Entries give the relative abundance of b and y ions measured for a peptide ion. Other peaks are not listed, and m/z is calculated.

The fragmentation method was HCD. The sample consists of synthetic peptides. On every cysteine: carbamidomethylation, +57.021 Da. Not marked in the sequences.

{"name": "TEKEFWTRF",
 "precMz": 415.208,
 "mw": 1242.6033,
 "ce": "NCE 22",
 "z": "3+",
 "peak_mz": [166.086, 212.121, 231.098, 244.621, 305.161, 318.155, 322.187, 359.193, 378.695, 411.195, 423.235, 488.235, 507.264, 539.769, 571.785, 609.314, 635.304, 756.383, 821.383, 885.425],
 "int": [6, 2, 12, 1, 10, 4, 7, 3, 3, 13, 100, 8, 60, 9, 59, 43, 15, 8, 1, 8],
 "label": ["y(1)", "y(3)++", "b(2)", "b(4)++", "y(4)++", "b(5)++", "y(2)", "b(3)", "y(5)++", "b(6)++", "y(3)", "b(4)", "y(7)++", "b(8)++", "y(8)++", "y(4)", "b(5)", "y(5)", "b(6)", "y(6)"]}

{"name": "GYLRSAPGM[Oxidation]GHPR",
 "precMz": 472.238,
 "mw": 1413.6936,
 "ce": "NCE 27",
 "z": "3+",
 "peak_mz": [175.119, 205.119, 221.092, 233.630, 272.172, 307.147, 324.677, 373.203, 384.185, 401.714, 409.231, 466.252, 475.232, 490.277, 503.742, 541.270, 572.272, 597.812, 613.287, 648.346, 670.309, 767.362, 802.421, 949.456, 1006.477],
 "int": [30, 27, 10, 6, 67, 17, 19, 11, 100, 15, 100, 93, 9, 6, 6, 20, 24, 63, 12, 92, 33, 13, 41, 9, 11],
 "label": ["y(1)", "y(3)++", "b(2)", "y(4)++", "y(2)", "y(5)++", "b(6)++", "b(7)++", "y(7)++", "b(8)++", "y(3)", "y(4)", "b(9)++", "b(4)", "b(10)++", "y(10)++", "b(11)++", "y(11)++", "y(5)", "b(6)", "y(6)", "y(7)", "b(8)", "b(9)", "b(10)"]}

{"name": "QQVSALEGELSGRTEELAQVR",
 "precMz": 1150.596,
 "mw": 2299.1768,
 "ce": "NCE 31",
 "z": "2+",
 "peak_mz": [175.119, 257.124, 356.193, 473.283, 586.367, 679.873, 715.410, 772.905, 844.452, 929.487, 942.453, 945.500, 1022.537, 1086.566, 1142.569, 1358.739],
 "int": [9, 3, 2, 1, 5, 4, 4, 15, 1, 1, 1, 2, 1, 3, 100, 1],
 "label": ["y(1)", "b(2)", "b(3)", "y(4)", "y(5)", "y(12)++", "y(6)", "y(14)++", "y(7)", "y(17)++", "b(9)", "y(8)", "y(19)++", "y(20)++", "b(11)", "y(12)"]}

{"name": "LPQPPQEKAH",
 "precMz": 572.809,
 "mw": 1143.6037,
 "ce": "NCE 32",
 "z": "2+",
 "peak_mz": [156.077, 211.144, 227.114, 339.203, 355.185, 403.711, 436.255, 467.741, 484.251, 516.267, 612.310, 709.363, 806.416, 934.474, 989.541, 1031.527],
 "int": [36, 10, 6, 9, 2, 26, 2, 1, 2, 21, 2, 15, 100, 3, 5, 3],
 "label": ["y(1)", "b(2)", "y(2)", "b(3)", "y(6)++", "y(7)++", "b(4)", "y(8)++", "y(4)", "y(9)++", "y(5)", "y(6)", "y(7)", "y(8)", "b(9)", "y(9)"]}

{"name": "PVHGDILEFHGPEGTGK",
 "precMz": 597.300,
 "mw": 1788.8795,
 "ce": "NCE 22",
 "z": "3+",
 "peak_mz": [147.113, 197.128, 334.187, 362.203, 391.693, 465.227, 573.291, 586.291, 588.299, 601.801, 645.320, 728.857, 797.386, 861.446, 1008.515],
 "int": [11, 32, 19, 6, 13, 23, 40, 13, 47, 13, 38, 54, 100, 16, 9],
 "label": ["y(1)", "b(2)", "b(3)", "y(4)", "y(8)++", "y(9)++", "b(10)++", "y(11)++", "y(6)", "b(11)++", "y(7)", "y(14)++", "y(15)++", "b(8)", "b(9)"]}

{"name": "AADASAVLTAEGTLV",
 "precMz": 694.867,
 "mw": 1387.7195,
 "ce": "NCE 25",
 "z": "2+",
 "peak_mz": [118.086, 143.081, 231.170, 258.108, 329.146, 416.178, 487.215, 518.282, 586.283, 589.319, 690.367, 699.367, 803.451, 871.452, 1000.495, 1060.589, 1158.564],
 "int": [26, 28, 70, 36, 33, 22, 68, 29, 100, 37, 69, 45, 44, 27, 30, 25, 42],
 "label": ["y(1)", "b(2)", "y(2)", "b(3)", "b(4)", "b(5)", "b(6)", "y(5)", "b(7)", "y(6)", "y(7)", "b(8)", "y(8)", "b(10)", "b(11)", "y(11)", "b(13)"]}

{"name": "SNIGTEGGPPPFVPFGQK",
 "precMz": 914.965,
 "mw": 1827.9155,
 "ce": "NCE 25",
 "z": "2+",
 "peak_mz": [147.113, 202.082, 275.171, 315.166, 332.193, 372.188, 473.235, 479.261, 508.782, 557.308, 576.314, 585.819, 602.278, 614.330, 659.299, 675.382, 678.851, 716.321, 729.375, 757.886, 813.374, 814.428, 822.451, 871.449, 910.427, 919.504, 1016.556, 1113.609, 1154.548, 1170.631, 1227.652, 1253.616, 1350.669, 1356.695, 1457.742, 1497.737, 1514.764, 1682.817],
 "int": [3, 15, 1, 6, 7, 4, 5, 2, 1, 10, 100, 1, 6, 1, 3, 10, 1, 10, 3, 6, 2, 12, 1, 1, 1, 6, 12, 51, 2, 14, 28, 19, 1, 9, 3, 1, 7, 1],
 "label": ["y(1)", "b(2)", "y(2)", "b(3)", "y(3)", "b(4)", "b(5)", "y(4)", "y(9)++", "y(10)++", "y(5)", "y(11)++", "b(6)", "y(12)++", "b(7)", "y(6)", "y(13)++", "b(8)", "y(14)++", "y(15)++", "b(9)", "y(16)++", "y(7)", "y(17)++", "b(10)", "y(8)", "y(9)", "y(10)", "b(12)", "y(11)", "y(12)", "b(13)", "b(14)", "y(13)", "y(14)", "b(15)", "y(15)", "b(17)"]}